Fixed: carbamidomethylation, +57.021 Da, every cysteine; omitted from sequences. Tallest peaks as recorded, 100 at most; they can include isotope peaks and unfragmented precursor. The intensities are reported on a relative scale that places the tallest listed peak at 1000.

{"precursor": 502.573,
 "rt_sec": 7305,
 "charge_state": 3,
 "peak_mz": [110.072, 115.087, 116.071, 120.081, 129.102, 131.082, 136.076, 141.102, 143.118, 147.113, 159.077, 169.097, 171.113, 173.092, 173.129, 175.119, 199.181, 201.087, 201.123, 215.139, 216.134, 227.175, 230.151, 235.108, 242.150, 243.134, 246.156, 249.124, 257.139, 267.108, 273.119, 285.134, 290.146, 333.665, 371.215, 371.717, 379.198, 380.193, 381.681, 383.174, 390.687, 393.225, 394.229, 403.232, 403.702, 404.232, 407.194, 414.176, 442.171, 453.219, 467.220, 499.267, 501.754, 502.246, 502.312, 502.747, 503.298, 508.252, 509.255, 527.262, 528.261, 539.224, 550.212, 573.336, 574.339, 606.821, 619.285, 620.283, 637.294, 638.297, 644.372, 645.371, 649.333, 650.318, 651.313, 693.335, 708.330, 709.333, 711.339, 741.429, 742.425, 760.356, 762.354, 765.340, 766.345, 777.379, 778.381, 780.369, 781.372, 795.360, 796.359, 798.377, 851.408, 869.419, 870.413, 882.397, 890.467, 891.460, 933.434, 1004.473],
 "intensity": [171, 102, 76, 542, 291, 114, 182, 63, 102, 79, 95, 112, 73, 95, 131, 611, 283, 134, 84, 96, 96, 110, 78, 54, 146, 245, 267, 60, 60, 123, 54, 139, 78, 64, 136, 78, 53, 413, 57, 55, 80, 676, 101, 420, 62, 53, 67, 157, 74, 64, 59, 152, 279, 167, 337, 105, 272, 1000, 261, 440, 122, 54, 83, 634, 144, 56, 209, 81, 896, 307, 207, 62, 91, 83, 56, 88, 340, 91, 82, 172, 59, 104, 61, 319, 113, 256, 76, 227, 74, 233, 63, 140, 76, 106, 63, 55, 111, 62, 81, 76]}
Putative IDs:
#1 IEHFPSSAEDFAR, 99%
Modifications: none; Elemental formula: C67H96N18O22; Calculated monoisotopic mass: 1504.6947 Da; Bond coverage: 11 of 12; Order taken from the database: I1-E2
Fragment assignments: imm H = 110.072; imm F = 120.081; internal SA-CO = 131.082; internal SA = 159.077; internal AE-CO = 173.092; y1 = 175.119; internal AE = 201.087; a2 = 215.139; b2 = 243.134; y2 = 246.156; internal HF-CO = 257.139; internal EH = 267.108; internal HF = 285.134; b3 = 380.193; b7-H2O++ = 390.687; y3 = 393.225; y3 13C = 394.229; internal EHF = 414.176; a4 = 499.267; y4 = 508.252; y4 13C = 509.255; b4 = 527.262; b4 13C = 528.261; y5-H2O = 619.285; y5-H2O 13C = 620.283; y5 = 637.294; y5 13C = 638.297; b6-H2O = 693.335; y6 = 708.330; y6 13C = 709.333; b6 = 711.339; b7-H2O = 780.369; b7-H2O 13C = 781.372; y7 = 795.360; y7 13C = 796.359; b7 = 798.377; b8-H2O = 851.408; b8 = 869.419; y8 = 882.397

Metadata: The sample: organism: Synechococcus; treatment: cyanophage infection. Proteolytic enzyme: trypsin. Acquisition details: instrument Q Exactive, fragmentation HCD.